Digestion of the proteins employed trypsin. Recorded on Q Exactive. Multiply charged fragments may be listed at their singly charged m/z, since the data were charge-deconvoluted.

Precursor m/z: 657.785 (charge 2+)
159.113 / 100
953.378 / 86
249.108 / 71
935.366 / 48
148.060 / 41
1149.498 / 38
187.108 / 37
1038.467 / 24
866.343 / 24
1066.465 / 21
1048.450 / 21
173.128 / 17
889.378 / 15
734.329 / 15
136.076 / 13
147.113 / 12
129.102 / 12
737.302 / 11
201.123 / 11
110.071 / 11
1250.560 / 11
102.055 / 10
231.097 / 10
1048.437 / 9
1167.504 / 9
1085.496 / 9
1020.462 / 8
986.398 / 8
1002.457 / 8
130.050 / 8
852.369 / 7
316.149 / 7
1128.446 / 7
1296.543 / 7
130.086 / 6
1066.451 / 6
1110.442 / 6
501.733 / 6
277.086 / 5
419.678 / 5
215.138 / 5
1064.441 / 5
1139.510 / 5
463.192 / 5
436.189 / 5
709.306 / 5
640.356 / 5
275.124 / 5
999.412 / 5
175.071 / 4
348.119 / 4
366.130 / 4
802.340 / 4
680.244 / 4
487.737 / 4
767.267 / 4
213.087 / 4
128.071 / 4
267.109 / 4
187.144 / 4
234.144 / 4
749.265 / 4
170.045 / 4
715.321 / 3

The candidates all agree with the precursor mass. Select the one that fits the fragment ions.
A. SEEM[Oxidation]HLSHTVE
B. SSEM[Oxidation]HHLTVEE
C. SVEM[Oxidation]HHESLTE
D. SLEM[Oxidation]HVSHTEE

It's C: SVEM[Oxidation]HHESLTE. Matched b and y fragment ions: 2 for A, 5 for B, 14 for C and 4 for D.

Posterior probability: 98%
Fragment ions:
y1+: 148.060
y2+: 249.108
y6+: 715.321
y7+: 852.369
y8+: 999.412
y9+: 1128.446
b2+: 187.108
b3+: 316.149
b4+: 463.192
b6+: 737.302
b7+: 866.343
b8+: 953.378
b9+: 1066.465
b10+: 1167.504
y1-H2O+: 130.050
y2-H2O+: 231.097
y9-H2O+: 1110.442
b8-CH4SO+: 889.378
b8-H2O+: 935.366
b9-CH4SO+: 1002.457
b9-H2O+: 1048.450
b10-H2O+: 1149.498
a2+: 159.113
a6+: 709.306
a9+: 1038.467
a10+: 1139.510
internal SL-CO: 173.128
internal LT-CO: 187.144
internal SL: 201.123
internal LT: 215.138
internal HE: 267.109
internal HH: 275.124
internal EM[Oxidation]: 277.086
Imm-E: 102.055
Imm-H: 110.071